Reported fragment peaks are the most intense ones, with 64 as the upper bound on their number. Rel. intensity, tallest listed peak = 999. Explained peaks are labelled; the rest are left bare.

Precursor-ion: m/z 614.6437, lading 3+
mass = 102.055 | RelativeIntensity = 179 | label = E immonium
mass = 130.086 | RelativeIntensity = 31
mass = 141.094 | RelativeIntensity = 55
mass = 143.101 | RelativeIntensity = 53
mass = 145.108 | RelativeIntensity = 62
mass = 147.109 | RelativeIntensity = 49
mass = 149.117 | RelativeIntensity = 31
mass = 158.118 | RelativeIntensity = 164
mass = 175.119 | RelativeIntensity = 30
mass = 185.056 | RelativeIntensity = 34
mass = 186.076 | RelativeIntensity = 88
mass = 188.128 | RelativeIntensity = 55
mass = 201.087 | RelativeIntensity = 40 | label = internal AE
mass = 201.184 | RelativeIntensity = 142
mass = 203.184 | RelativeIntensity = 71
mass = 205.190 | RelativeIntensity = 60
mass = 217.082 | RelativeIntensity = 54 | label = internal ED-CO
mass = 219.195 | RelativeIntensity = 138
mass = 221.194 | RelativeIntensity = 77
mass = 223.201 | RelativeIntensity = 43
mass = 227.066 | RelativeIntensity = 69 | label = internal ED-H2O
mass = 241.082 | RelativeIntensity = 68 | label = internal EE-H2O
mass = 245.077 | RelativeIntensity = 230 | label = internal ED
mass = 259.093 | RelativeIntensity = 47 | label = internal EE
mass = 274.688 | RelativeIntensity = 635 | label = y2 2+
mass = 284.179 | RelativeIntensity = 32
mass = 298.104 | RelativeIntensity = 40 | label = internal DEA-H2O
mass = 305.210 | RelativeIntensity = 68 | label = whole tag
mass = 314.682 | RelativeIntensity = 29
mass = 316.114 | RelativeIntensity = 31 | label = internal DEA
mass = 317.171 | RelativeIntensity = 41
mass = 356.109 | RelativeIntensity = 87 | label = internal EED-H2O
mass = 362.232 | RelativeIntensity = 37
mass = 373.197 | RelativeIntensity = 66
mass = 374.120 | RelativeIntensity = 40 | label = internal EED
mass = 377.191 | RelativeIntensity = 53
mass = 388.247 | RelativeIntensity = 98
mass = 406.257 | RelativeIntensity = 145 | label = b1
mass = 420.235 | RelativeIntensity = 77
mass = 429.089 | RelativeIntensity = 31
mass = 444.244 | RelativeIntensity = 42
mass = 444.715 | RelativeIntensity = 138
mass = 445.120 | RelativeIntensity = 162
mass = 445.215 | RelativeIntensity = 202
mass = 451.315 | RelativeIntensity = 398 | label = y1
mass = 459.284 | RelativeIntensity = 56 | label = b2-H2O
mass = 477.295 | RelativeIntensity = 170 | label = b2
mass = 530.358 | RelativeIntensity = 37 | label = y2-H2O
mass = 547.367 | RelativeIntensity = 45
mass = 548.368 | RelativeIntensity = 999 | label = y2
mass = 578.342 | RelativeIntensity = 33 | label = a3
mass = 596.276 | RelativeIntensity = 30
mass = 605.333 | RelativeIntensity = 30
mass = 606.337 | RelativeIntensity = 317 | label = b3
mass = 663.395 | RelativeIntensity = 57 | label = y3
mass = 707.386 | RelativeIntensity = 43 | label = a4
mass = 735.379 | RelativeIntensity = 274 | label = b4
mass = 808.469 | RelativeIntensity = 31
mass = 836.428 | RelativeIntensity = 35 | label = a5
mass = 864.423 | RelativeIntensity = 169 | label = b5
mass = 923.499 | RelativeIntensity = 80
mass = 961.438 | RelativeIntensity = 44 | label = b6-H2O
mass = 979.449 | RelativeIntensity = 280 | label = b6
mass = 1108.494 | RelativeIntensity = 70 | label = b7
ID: [+304.2054]-TAEEEDEADPK[+304.2054]
How sure: very strong
Other contenders: none close
Matched intensity: 66%
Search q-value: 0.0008

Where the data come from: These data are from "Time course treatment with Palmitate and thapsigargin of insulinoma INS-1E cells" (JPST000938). The sample originates from Rattus rattus. Experimental condition: material: INS-1E insulinoma cells; strain: INS-1E. The protease here was trypsin. Run on LTQ Orbitrap Velos, fragmented with HCD.